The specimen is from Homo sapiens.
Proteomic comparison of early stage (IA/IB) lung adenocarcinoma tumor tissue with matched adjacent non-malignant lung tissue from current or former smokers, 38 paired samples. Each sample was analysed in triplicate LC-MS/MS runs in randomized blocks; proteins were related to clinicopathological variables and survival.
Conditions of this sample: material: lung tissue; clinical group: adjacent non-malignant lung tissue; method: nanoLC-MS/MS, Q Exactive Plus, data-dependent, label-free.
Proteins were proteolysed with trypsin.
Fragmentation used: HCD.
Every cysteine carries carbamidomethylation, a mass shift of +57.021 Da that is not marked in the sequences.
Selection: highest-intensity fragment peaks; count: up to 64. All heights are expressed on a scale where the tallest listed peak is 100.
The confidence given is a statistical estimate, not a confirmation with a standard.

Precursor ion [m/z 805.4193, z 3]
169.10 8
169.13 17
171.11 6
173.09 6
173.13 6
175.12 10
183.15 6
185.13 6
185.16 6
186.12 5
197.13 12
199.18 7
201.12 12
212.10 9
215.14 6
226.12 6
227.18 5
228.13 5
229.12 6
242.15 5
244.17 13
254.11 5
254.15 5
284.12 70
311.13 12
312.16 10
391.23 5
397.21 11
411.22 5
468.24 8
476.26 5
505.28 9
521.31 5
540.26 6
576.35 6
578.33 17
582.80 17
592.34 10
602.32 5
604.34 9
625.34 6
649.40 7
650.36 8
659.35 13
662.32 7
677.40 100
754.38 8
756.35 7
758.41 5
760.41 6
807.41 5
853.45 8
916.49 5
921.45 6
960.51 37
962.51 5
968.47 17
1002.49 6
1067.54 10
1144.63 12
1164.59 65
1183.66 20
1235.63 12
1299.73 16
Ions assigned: 284.12 [internal-PAD]; 1164.59 [y10]; 968.47 [y8]; 582.80 [y10(2+)]; 244.17 [y2]; 1235.63 [y11]; 397.21 [internal-PADL]; 312.16 [internal-PVD]; 1067.54 [y9]; 468.24 [internal-PADLA]; 853.45 [y7]; 754.38 [y6]; 540.26 [internal-PVDVE]; 226.12 [internal-PGA]; 242.15 [internal-GAL]; 391.23 [y3]; 254.15 [internal-VPG]; 411.22 [internal-PVDV]; 807.41 [y15-H2O(2+)]
Peptide call: [+42.0106]-M[+15.9949]VPGALGVPADLAPVDVEFSFPK (prob. 90%)
Modified residues: acetylation on the N-terminus and oxidation on M1; Intensity explained: 37%; From protein: Periaxin (PRX, Q9BXM0); Location: 140-162; Observed mass: 2413.236 Da